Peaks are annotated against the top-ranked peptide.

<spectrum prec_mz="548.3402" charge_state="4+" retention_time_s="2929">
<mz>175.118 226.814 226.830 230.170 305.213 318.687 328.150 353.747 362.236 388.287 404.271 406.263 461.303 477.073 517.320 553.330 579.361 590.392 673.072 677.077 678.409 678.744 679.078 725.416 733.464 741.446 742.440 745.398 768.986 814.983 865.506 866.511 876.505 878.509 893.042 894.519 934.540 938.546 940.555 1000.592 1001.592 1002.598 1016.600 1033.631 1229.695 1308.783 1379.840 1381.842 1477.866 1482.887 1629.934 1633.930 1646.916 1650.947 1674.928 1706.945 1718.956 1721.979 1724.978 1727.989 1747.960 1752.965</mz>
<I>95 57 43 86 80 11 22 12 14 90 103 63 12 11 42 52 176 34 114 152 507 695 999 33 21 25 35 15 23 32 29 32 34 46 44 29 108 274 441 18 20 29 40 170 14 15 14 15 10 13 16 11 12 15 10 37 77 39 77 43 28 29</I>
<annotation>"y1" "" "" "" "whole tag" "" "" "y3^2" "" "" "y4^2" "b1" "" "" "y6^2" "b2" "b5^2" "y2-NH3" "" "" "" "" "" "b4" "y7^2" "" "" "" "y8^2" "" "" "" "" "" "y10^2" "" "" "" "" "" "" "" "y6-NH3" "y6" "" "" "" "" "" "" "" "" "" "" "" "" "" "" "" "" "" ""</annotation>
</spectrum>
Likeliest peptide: (tmtpro)-TFTAK(tmtpro)PETVK(tmtpro)R
ID confidence: very strong
Could also be: none
Error: -1.7 ppm; Order taken from the database: P6-E7, V9-K10

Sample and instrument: Peptides were generated by digestion with trypsin. Measurements were performed with Orbitrap Fusion Lumos as the instrument.